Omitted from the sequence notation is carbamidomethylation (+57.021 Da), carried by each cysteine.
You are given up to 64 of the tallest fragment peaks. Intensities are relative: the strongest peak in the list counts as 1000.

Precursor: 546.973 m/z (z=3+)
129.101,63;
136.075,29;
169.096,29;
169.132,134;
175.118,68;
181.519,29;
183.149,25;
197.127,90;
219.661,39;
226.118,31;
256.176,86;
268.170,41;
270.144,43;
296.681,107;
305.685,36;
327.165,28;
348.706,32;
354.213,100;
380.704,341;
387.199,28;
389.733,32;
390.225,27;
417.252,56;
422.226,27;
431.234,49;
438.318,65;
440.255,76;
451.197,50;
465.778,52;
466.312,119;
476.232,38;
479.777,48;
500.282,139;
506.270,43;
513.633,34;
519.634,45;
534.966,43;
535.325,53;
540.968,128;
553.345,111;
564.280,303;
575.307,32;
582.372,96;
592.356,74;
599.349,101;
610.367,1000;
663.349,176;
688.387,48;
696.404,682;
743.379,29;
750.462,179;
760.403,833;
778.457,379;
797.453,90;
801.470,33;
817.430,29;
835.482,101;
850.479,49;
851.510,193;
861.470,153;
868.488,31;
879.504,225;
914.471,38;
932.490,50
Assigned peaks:
* 175.118 = y1
* 451.197 = y3
* 564.280 = y4
* 663.349 = y5
* 760.403 = y6
* 380.704 = y6^2+
* 932.490 = y8
* 256.176 = b2
* 466.312 = b4
* 553.345 = b5
* 610.367 = b6
* 305.685 = b6^2+
* 354.213 = b7^2+
* 778.457 = b8
* 389.733 = b8^2+
* 879.504 = b9
* 440.255 = b9^2+
* 387.199 = y3-CH4SO
* 500.282 = y4-CH4SO
* 599.349 = y5-CH4SO
* 696.404 = y6-CH4SO
* 743.379 = y6-NH3
* 348.706 = y6-CH4SO^2+
* 797.453 = y7-CH4SO
* 422.226 = y7-H2O^2+
* 868.488 = y8-CH4SO
* 914.471 = y8-H2O
* 506.270 = y9-H2O^2+
* 268.170 = b5-H2O^2+
* 592.356 = b6-H2O
* 296.681 = b6-H2O^2+
* 479.777 = b10-H2O^2+
* 438.318 = a4
* 582.372 = a6
* 750.462 = a8
* 851.510 = a9
* 540.968 = precursor-H2O^3+
* 169.096 = int(PA)
* 169.132 = int(VP-CO)
* 197.127 = int(VP)
* 226.118 = int(GPA)
* 270.144 = int(PAT)
* 327.165 = int(GPAT)
Rank 1: RVPISGPATPVLM(+15.99)ER - 0.99
Modified residues: oxidation on M13
Chemical formula: C71H123N21O21S
Theoretical neutral mass: 1637.8923 Da
Intensity explained: 86%
Bonds covered: 11 of 14
Protein match: Alveolin domain containing intermediate filament IMC14 (ALV9, A0A125YGR4)
Location: 235-249
Species: Toxoplasma gondii
Measured neutral mass: 1637.897 Da
Residues whose order the peaks leave open: R1-V2, P3-I4, M13-E14

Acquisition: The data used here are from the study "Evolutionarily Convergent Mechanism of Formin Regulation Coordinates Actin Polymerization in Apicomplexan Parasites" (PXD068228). The sample was taken from Toxoplasma gondii ME49. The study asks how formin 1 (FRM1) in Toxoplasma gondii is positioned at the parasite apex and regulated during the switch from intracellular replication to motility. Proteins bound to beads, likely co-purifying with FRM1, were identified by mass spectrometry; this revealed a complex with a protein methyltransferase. Sample details: strain: ME49; extract: in-gel tryptic digest. Proteins were digested with trypsin. The peptides were measured on Orbitrap Eclipse.